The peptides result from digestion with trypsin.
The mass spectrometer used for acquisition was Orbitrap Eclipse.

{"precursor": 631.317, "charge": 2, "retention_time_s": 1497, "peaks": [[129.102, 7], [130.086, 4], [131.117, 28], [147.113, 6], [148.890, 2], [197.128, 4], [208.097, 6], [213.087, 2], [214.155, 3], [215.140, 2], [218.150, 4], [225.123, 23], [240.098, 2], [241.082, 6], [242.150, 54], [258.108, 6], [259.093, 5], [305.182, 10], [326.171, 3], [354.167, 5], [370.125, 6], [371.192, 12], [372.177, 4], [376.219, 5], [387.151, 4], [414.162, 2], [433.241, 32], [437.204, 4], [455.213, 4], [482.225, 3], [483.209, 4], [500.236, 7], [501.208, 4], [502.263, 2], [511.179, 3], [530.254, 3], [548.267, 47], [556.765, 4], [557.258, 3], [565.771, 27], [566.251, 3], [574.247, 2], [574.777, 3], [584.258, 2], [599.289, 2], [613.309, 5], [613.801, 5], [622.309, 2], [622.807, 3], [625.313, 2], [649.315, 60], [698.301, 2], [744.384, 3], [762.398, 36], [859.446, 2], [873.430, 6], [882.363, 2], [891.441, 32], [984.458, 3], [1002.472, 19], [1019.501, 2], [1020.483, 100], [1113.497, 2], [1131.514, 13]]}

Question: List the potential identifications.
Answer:
1) LQEELTN(deam)GASAK, 99%

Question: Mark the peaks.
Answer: y1-H2O = 129.102, y1-NH3 = 130.086, y1 = 147.113, internal LT-H2O = 197.128, a2 = 214.155, internal LT = 215.140, y2 = 218.150, b2-NH3 = 225.123, internal QE-H2O = 240.098, internal EE-H2O = 241.082, b2 = 242.150, internal QE = 258.108, internal EE = 259.093, y3 = 305.182, b3-NH3 = 354.167, b3 = 371.192, internal EEL = 372.177, y4 = 376.219, internal QEE = 387.151, y5 = 433.241, b4-H2O = 482.225, b4-NH3 = 483.209, b4 = 500.236, y6-H2O = 530.254, y6 = 548.267, y11-H2O++ = 565.771, y11++ = 574.777, precursor-H2O++ = 622.309, precursor-NH3++ = 622.807, y7 = 649.315, y8-H2O = 744.384, y8 = 762.398, y9-H2O = 873.430, y9 = 891.441, y10-H2O = 1002.472, y10 = 1020.483, y11-NH3 = 1131.514

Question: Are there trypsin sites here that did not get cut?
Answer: No, none.

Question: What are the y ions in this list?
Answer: y1, y2, y3, y4, y5, y6, y7, y8, y9, y10 and y11.

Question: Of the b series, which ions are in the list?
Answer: b2, b3 and b4.

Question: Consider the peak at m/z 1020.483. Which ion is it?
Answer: The identity of the m/z 1020.483 peak is y10: the last 10 residues (EELTNGASAK), charge 1+.